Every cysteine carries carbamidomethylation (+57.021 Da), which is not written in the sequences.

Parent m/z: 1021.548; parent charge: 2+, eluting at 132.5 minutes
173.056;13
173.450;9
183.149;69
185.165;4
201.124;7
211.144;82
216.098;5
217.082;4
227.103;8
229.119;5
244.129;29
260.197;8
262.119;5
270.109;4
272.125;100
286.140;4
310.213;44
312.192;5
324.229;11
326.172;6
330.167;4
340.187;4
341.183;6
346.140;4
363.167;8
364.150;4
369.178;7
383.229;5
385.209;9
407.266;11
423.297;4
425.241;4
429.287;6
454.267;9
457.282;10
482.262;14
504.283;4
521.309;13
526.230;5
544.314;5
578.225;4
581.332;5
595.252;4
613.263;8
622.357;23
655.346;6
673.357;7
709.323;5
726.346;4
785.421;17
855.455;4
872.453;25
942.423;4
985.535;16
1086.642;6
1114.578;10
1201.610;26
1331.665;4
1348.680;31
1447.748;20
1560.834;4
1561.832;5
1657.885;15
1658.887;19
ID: DGVLPIVFSELSYTNFIK
Probability: 0.99
Elemental formula: C97H148N20O28 | Calculated mass: 2041.0772 Da | Intensity explained: 85% | Cleavages seen: 15 of 17 | Source protein: Guanylate cyclase domain-containing protein (HMPREF0397_1663, D5REM8) | Species: Fusobacterium nucleatum | Precursor neutral mass: 2041.081 Da
Fragment ions:
* 260.197 = y2
* 407.266 = y3
* 521.309 = y4
* 622.357 = y5
* 785.421 = y6
* 872.453 = y7
* 985.535 = y8
* 1114.578 = y9
* 1201.610 = y10
* 1348.680 = y11
* 1447.748 = y12
* 1560.834 = y13
* 1657.885 = y14
* 173.056 = b2
* 272.125 = b3
* 385.209 = b4
* 482.262 = b5
* 504.283 = y4-NH3
* 1331.665 = y11-NH3
* 244.129 = a3
* 454.267 = a5
* 183.149 = int LP-CO
* 201.124 = int LS
* 211.144 = int LP
* 216.098 = int TN
* 217.082 = int SE
* 262.119 = int NF
* 310.213 = int VLP
* 324.229 = int LPI
* 330.167 = int SEL
* 346.140 = int FSE-H2O
* 363.167 = int TNF
* 364.150 = int FSE
* 423.297 = int VLPI
* 457.282 = int PIVF
* 526.230 = int YTNF
* 544.314 = int PIVFS
* 673.357 = int PIVFSE
* 1561.832 = y13 isotope
* 1658.887 = y14 isotope

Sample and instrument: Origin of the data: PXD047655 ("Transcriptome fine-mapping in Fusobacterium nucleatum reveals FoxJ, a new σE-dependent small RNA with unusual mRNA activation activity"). Sample: Fusobacterium nucleatum subsp. nucleatum ATCC 23726. Sample conditions: strain: ATCC 23726; material: cells; genome: NZ_CP028109.1. Cleaved with trypsin. Instrument and fragmentation method: Orbitrap Fusion, HCD.